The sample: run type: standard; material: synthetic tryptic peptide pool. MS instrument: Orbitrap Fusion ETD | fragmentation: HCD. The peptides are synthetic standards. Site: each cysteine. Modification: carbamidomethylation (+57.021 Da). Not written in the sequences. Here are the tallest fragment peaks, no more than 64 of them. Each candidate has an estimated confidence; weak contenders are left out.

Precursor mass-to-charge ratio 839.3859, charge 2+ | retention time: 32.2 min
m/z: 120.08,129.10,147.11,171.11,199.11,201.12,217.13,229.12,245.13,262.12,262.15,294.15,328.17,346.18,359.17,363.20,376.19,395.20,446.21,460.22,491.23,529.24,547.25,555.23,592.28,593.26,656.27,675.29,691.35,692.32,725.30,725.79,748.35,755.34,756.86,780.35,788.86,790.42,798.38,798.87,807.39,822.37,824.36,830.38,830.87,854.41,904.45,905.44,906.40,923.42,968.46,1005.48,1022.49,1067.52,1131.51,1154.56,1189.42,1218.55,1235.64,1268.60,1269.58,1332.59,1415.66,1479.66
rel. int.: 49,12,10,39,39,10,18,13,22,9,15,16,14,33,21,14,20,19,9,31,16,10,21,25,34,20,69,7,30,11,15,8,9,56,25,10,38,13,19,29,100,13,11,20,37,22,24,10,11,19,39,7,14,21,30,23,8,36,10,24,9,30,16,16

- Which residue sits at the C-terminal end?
  Lysine, symbol K.

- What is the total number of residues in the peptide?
  Peptide length = 14 residues.

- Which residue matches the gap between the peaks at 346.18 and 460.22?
  Between the peaks lies a gap of 114.04, matching asparagine (N), for which the residue mass is 114.04.

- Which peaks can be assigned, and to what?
  147.11 y1+ +K | 294.15 y2+ +M[Oxidation] | 395.20 y3+ +T | 555.23 y4+ +C | 656.27 y5+ +T | 755.34 y6+ +V | 854.41 y7+ +V | 968.46 y8+ +N | 1131.51 y9+ +Y | 1218.55 y10+ +S | 1332.59 y11+ +N | 1479.66 y12+ +F | 788.86 y13++ +P | 199.11 b2+ +TP | 346.18 b3+ +F | 460.22 b4+ +N | 547.25 b5+ +S | 824.36 b7+ +YN | 923.42 b8+ +V | 1022.49 b9+ +V | 129.10 y1-H2O+ | 491.23 y4-CH4SO+ | 592.28 y5-CH4SO+ | 691.35 y6-CH4SO+ | 790.42 y7-CH4SO+ | 904.45 y8-CH4SO+ | 1067.52 y9-CH4SO+ | 1154.56 y10-CH4SO+ | 1268.60 y11-CH4SO+ | 1415.66 y12-CH4SO+ | 756.86 y13-CH4SO++ | 780.35 y13-NH3++ | 328.17 b3-H2O+ | 529.24 b5-H2O+ | 906.40 b8-NH3+ | 1005.48 b9-NH3+ | 171.11 a2+ | 807.39 p-CH4SO++ | 830.38 p-H2O++ | 830.87 p-NH3++ | 201.12 VT internal | 217.13 PF-CO internal | 245.13 PF internal | 262.12 FN internal | 359.17 PFN internal | 446.21 PFNS internal | 120.08 immonium F | 1269.58 y11-CH4SO+ 13C

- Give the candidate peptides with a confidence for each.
  TPFNSYNVVTCTM[Oxidation]K [99%]

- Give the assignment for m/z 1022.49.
  Peak m/z 1022.49 -> b9+: the first 9 residues (TPFNSYNVV), charge 1+.

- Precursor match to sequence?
  The m/z should be 839.3842 in theory, so the error is +2.0 ppm.

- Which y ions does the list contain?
  y1, y2, y3, y4, y5, y6, y7, y8, y9, y10, y11, y12 and y13.